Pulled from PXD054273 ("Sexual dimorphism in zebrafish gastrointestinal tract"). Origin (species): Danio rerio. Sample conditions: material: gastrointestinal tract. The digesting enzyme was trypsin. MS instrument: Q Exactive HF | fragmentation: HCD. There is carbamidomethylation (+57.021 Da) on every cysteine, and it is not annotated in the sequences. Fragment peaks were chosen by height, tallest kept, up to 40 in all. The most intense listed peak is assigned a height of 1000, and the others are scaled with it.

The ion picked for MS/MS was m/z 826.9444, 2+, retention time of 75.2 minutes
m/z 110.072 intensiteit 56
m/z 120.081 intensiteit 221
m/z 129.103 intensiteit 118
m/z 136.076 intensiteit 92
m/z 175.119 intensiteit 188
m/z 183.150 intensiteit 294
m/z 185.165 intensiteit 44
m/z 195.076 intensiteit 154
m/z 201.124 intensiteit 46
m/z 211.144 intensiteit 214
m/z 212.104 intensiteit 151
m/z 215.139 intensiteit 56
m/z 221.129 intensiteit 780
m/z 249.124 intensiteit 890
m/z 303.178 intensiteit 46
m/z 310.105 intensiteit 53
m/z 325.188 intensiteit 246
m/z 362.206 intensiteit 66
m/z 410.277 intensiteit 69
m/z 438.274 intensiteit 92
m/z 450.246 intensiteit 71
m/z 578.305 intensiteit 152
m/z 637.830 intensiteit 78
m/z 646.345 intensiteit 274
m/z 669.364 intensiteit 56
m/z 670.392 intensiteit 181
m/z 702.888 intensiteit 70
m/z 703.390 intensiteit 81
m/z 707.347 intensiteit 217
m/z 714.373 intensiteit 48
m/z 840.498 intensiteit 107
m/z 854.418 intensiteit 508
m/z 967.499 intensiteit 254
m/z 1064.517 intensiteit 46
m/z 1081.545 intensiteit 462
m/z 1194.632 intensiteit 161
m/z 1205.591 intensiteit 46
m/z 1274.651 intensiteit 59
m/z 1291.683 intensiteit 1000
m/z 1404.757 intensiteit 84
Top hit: TFLPINLFEQFQR
Certainty: 50%
Other possibilities: TFLPLNLFEQFQR 50%
I/L variants: identical fragment masses.
Precursor neutral mass: 1651.874 Da
Assigned peaks for the leading candidate:
120.081: F immonium
175.119: y1
183.150: internal-LP-CO
211.144: internal-LP
221.129: a2
249.124: b2
303.178: y2
325.188: internal-PIN
362.206: b3
438.274: internal-LPIN
450.246: y3
578.305: y4
637.830: y10-NH3^2
646.345: y10^2
669.364: b6-NH3
702.888: y11^2
703.390: y11^2 isotope
707.347: y5
854.418: y6
967.499: y7
1064.517: y8-NH3
1081.545: y8
1194.632: y9
1274.651: y10-NH3
1291.683: y10
1404.757: y11